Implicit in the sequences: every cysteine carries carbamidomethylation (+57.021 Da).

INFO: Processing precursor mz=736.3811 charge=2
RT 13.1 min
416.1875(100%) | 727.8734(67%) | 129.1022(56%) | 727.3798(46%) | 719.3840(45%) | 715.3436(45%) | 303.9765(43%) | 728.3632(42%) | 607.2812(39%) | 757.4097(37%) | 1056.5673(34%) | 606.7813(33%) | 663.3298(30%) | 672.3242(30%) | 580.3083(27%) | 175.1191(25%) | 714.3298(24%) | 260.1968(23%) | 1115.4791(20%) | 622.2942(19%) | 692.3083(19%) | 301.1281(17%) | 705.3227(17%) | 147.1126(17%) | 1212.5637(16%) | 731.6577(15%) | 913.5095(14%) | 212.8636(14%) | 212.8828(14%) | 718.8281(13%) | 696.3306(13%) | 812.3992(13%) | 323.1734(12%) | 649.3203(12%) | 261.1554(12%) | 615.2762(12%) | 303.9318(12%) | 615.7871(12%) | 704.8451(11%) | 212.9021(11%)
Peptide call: RSGN[+0.9840]GNKPPSTDLK
Certainty: 80%
Precursor neutral mass: 1470.748 Da
Annotated peaks:
y1-H2O	129.1022
y1	147.1126
y2	260.1968
b4	416.1875
b12++	606.7813
b12++ isotope	607.2812
y13-H2O++	649.3203
b13++	663.3298
b7	715.3436
prec-H2O++	727.3798
prec-NH3++	727.8734
y7	757.4097
b8	812.3992
y10	1056.5673
b12	1212.5637

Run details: Species: Homo sapiens. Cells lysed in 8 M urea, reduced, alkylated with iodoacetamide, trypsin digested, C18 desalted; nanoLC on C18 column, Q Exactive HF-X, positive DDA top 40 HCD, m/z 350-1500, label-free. Sample details: strain: RD cell line; EV-A71 strain H; material: cells; medium: DMEM with 2% FBS; treatment: EV-A71 infection + vehicle (PBS); dose: MOI 0.01; time: 24 h. Digestion enzyme: trypsin. Acquired with HCD fragmentation.